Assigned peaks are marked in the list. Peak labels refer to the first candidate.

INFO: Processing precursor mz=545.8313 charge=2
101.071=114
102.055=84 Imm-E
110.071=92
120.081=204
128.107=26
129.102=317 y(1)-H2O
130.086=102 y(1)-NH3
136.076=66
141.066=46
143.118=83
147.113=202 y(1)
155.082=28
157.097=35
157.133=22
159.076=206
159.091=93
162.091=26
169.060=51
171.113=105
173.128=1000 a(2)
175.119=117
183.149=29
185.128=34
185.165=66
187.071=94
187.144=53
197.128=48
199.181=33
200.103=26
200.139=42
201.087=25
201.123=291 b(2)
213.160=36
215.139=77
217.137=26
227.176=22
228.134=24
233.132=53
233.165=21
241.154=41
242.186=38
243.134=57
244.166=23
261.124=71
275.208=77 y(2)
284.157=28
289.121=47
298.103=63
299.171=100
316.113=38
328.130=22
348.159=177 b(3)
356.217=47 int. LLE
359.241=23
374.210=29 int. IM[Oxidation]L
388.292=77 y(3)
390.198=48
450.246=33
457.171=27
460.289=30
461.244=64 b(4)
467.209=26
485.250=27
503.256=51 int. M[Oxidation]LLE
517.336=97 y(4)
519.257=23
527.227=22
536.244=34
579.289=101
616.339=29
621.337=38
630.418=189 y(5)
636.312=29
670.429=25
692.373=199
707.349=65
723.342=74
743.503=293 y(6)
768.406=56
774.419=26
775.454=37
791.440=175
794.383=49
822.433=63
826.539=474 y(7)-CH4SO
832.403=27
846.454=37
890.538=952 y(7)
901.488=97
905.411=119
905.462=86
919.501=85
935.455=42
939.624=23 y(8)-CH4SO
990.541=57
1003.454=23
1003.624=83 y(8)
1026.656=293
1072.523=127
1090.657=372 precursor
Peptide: SIM[Oxidation]LLELKK
Probability: 0.50
Lower-ranked matches: SIM[Oxidation]LIELKK (prob. 0.50)
The sequence fits with Ile and with Leu.
Measured neutral mass: 1089.648 Da

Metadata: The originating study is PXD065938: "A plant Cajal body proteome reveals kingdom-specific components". In terms of species, the sample is from Nicotiana benthamiana. Recorded for this sample: material: leaf nuclear fractions and isolated Cajal bodies; extract: fluorescence-activated sorted nuclei and particles, crosslink reversed; method: label-free, Orbitrap Exploris 480, top20 HCD; pooled peak list. Digestion of the proteins employed trypsin. Multiply charged fragments may be listed at their singly charged m/z, since the data were charge-deconvoluted.